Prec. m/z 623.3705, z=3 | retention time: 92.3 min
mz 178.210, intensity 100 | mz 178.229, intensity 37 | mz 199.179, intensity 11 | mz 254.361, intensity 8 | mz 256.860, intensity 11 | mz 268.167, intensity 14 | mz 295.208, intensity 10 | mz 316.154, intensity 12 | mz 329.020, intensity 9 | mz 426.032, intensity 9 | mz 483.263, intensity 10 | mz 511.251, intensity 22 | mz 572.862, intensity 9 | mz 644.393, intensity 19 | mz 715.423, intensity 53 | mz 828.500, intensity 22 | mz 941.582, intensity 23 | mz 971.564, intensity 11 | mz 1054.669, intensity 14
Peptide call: LSDLVNTAILIALNK[+114.0429]R
ID confidence: strong
Error: +0.3 ppm | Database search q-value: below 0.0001 | Protein's organism: Homo sapiens | Order not fixed by the main ion series: L1-D3, L4-A8, L13-R16
Marked peaks: 644.393 y4+; 715.423 y5+; 828.500 y6+; 941.582 y7+; 1054.669 y8+; 316.154 b3+

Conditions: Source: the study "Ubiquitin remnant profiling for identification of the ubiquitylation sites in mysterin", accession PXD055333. Species: Homo sapiens. Experimental condition: strain: HEK293T; material: cells; genotype: mysterin wild type overexpression; extract: K-ε-GG ubiquitin remnant peptide enrichment. Protein cleavage by trypsin. Recorded with HCD fragmentation (instrument: Orbitrap Fusion Lumos).